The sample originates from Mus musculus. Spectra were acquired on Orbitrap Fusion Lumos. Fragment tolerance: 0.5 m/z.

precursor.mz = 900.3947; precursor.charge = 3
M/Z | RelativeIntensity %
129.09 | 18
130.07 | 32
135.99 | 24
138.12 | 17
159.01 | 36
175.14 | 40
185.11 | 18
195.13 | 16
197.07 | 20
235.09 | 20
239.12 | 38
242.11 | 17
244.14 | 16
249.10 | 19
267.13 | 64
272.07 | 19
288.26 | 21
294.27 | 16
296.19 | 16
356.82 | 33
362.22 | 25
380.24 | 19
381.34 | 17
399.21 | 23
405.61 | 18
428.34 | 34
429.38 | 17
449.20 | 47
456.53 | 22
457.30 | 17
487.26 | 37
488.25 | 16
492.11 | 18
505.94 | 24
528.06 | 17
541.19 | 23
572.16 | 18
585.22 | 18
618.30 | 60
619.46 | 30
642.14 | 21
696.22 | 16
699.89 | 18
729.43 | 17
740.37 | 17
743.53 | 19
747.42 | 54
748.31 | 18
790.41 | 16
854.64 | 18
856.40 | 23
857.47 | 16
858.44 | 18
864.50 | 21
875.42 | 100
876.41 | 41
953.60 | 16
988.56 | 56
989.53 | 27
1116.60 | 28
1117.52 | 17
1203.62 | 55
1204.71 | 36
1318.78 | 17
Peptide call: HEIS[Phospho]PGHDGAWNDSQLQEMAQLR 0.99
Formula: C110H168N35O41PS | Calculated monoisotopic mass: 2698.1595 Da | Precursor error: +1.0 ppm | Matched intensity: 68% | Taxon: Mus musculus | Measured neutral mass: 2698.162 Da | Order not fixed by the main ion series: H1-E2, S4-G9, W11-N12, A20-Q21
Fragment matches:
* 159.01 = immonium W
* 175.14 = y1
* 239.12 = a2
* 244.14 = y4 2+
* 249.10 = b2-H2O
* 267.13 = b2
* 288.26 = y2
* 362.22 = b3-H2O
* 380.24 = b3
* 399.21 = y3-NH3
* 428.34 = b8-H3PO4 2+
* 449.20 = b4-H3PO4
* 487.26 = y4
* 488.25 = y4 iso1
* 505.94 = b9 2+
* 541.19 = b10 2+
* 585.22 = b11-H3PO4 2+
* 618.30 = y5
* 619.46 = y5 iso1
* 699.89 = b13-H3PO4 2+
* 729.43 = y6-H2O
* 740.37 = b7-H3PO4
* 743.53 = b14-H3PO4 2+
* 747.42 = y6
* 748.31 = y6 iso1
* 856.40 = b15 2+
* 858.44 = y7-NH3
* 875.42 = y7
* 876.41 = y7 iso1
* 988.56 = y8
* 989.53 = y8 iso1
* 1116.60 = y9
* 1117.52 = y9 iso1
* 1203.62 = y10
* 1204.71 = y10 iso1
* 1318.78 = y11